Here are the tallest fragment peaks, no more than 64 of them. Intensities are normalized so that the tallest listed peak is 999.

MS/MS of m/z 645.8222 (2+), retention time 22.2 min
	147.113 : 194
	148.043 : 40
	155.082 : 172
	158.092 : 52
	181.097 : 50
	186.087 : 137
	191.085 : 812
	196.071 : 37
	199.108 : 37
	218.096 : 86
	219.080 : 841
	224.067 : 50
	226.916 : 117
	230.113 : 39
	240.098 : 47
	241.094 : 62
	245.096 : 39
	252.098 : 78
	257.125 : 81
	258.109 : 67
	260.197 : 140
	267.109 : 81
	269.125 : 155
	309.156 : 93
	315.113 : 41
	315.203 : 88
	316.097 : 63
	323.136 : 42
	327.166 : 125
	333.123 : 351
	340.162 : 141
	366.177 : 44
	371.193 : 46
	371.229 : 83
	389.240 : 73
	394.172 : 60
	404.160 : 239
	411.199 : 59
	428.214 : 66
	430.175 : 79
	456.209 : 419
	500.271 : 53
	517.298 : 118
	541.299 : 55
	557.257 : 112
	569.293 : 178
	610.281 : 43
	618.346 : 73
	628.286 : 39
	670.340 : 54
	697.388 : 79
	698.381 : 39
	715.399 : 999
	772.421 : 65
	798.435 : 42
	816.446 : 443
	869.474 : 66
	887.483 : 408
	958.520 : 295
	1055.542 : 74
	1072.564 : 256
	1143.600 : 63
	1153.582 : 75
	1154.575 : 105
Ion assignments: y1 +K at 147.113; y2 +I at 260.197; y3 +E at 389.240; y4 +Q at 517.298; y5 +T at 618.346; y6 +P at 715.399; y7 +T at 816.446; y8 +A at 887.483; y9 +A at 958.520; y10 +N at 1072.564; y11 +A at 1143.600; b2 +M[Oxidation]A at 219.080; b3 +N at 333.123; b4 +A at 404.160; y3-H2O at 371.229; y4-NH3 at 500.271; y6-H2O at 697.388; y7-H2O at 798.435; y8-H2O at 869.474; y10-NH3 at 1055.542; b2-CH4SO at 155.082; b3-CH4SO at 269.125; b3-H2O at 315.113; b3-NH3 at 316.097; b4-CH4SO at 340.162; b5-CH4SO at 411.199; a2 at 191.085; int(AN-CO) at 158.092; int(TP-H2O) at 181.097; int(AN) at 186.087; int(TP) at 199.108; int(TQ) at 230.113; int(QE-H2O) at 240.098; int(ANA) at 257.125; int(QE) at 258.109; int(PTQ-H2O) at 309.156; int(PTQ) at 327.166; int(QEI) at 371.193; int(TPTQ) at 428.214; int(PTQE) at 456.209; int(PTQEI) at 569.293
Proposed sequence: M[Oxidation]ANAATPTQEIK - 99%
PTMs: oxidation on M1; Elemental formula: C53H91N15O20S; Theoretical neutral mass: 1289.6286 Da; Intensity explained: 84%; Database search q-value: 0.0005; Neutral mass: 1289.630 Da

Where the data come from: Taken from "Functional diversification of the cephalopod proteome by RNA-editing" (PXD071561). The sample originates from Doryteuthis pealeii. Proteins were digested with trypsin. Instrument: Orbitrap Exploris 480, HCD.